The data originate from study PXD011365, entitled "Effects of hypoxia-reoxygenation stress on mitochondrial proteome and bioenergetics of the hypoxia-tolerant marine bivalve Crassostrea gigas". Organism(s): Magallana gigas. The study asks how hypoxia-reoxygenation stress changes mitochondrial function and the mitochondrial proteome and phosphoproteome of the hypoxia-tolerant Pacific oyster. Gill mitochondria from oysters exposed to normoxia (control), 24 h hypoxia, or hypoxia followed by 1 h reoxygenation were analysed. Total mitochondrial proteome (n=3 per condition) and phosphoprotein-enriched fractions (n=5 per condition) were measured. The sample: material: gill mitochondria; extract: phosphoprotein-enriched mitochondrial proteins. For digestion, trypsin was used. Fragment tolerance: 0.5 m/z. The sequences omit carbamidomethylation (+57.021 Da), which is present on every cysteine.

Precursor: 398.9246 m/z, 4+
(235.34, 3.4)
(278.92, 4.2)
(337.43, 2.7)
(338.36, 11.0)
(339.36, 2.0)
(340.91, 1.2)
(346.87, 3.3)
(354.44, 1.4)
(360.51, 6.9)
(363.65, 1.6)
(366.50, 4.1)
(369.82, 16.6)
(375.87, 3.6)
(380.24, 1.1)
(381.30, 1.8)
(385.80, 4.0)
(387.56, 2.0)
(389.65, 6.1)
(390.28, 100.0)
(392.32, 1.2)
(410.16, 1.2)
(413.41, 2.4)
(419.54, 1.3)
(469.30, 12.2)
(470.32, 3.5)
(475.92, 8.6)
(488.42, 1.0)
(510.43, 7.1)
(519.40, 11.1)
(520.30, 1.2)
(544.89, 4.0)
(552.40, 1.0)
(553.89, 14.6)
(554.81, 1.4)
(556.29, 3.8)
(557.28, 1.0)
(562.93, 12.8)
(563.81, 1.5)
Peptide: IGHHSTSDDSSMYR - strong
Modified residues: none
Calculated monoisotopic mass: 1591.6685 Da
Error: +0.5 ppm
Explained intensity: 29%
Bonds covered: 4 of 13
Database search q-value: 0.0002
Measured neutral mass: 1591.669 Da
Peaks accounted for: 338.36 (y2), 469.30 (y3), 470.32 (y3 isotope), 475.92 (b9++), 519.40 (b10++), 553.89 (b11-H2O++), 556.29 (y4), 557.28 (y4 isotope), 562.93 (b11++)